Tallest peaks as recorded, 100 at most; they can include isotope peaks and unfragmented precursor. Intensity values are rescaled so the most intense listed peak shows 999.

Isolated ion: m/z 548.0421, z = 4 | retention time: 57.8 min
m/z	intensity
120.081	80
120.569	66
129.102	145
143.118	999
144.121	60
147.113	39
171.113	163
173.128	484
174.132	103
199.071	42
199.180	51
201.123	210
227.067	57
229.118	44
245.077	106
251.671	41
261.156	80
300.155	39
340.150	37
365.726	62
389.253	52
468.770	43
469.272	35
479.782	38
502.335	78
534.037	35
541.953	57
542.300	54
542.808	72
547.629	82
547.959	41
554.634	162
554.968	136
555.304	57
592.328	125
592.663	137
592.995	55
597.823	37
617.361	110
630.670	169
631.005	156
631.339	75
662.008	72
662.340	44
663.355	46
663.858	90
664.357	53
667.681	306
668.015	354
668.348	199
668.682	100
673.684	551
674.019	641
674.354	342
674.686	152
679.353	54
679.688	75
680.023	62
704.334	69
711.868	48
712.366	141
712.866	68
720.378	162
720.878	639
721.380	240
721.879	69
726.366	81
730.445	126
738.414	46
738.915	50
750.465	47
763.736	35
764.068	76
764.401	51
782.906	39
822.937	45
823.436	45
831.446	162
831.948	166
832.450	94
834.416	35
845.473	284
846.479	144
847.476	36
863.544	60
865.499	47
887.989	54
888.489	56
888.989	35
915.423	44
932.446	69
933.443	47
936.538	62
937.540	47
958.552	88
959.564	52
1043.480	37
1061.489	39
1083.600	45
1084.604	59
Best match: GIEDLGEKFNQLDLDLKNK
Conf.: firm, 99%
Modifications: none
Elemental formula: C96H157N25O33
Calculated monoisotopic mass: 2188.1376 Da
Matched intensity: 57%
Backbone bonds with an ion: 13 of 18
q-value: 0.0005
From protein: Mitotic chromosome and X-chromosome-associated protein mix-1 (mix-1, Q09591)
Residues whose order the peaks leave open: G1-I2, G6-E7, K8-Q11
Interpreted peaks:
- 147.113: y(1)
- 261.156: y(2)
- 389.253: y(3)
- 502.335: y(4)
- 251.671: y(4)²⁺
- 617.361: y(5)
- 730.445: y(6)
- 365.726: y(6)²⁺
- 845.473: y(7)
- 958.552: y(8)
- 479.782: y(8)²⁺
- 738.414: y(12)²⁺
- 831.446: y(14)²⁺
- 554.634: y(14)³⁺
- 887.989: y(15)²⁺
- 592.328: y(15)³⁺
- 630.670: y(16)³⁺
- 673.684: y(17)³⁺
- 171.113: b(2)
- 300.155: b(3)
- 129.102: y(1)-H2O
- 822.937: y(14)-NH3²⁺
- 143.118: a(2)
- 201.123: internal DL-CO
- 227.067: internal ED-H2O
- 229.118: internal DL
- 245.077: internal ED
- 120.081: imm. F
- 144.121: a(2) M+1
- 554.968: y(14)³⁺ M+1
- 555.304: y(14)³⁺ M+2
- 592.663: y(15)³⁺ M+1
- 592.995: y(15)³⁺ M+2
- 631.005: y(16)³⁺ M+1
- 631.339: y(16)³⁺ M+2
- 674.019: y(17)³⁺ M+1
- 674.354: y(17)³⁺ M+2
- 674.686: y(17)³⁺ M+3
- 738.915: y(12)²⁺ M+1
- 823.436: y(14)-NH3²⁺ M+1
- 831.948: y(14)²⁺ M+1
- 832.450: y(14)²⁺ M+2
- 846.479: y(7) M+1
- 847.476: y(7) M+2
- 888.489: y(15)²⁺ M+1
- 888.989: y(15)²⁺ M+2
- 959.564: y(8) M+1

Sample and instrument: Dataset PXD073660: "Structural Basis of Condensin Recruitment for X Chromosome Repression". Species of origin: Caenorhabditis elegans. Sample conditions: treatment: BS3 cross-linking; dose: 0.5 mM BS3; extract: in-gel trypsin digest of cross-linked bands. The enzyme used for digestion was trypsin. The spectra were recorded on Orbitrap Ascend.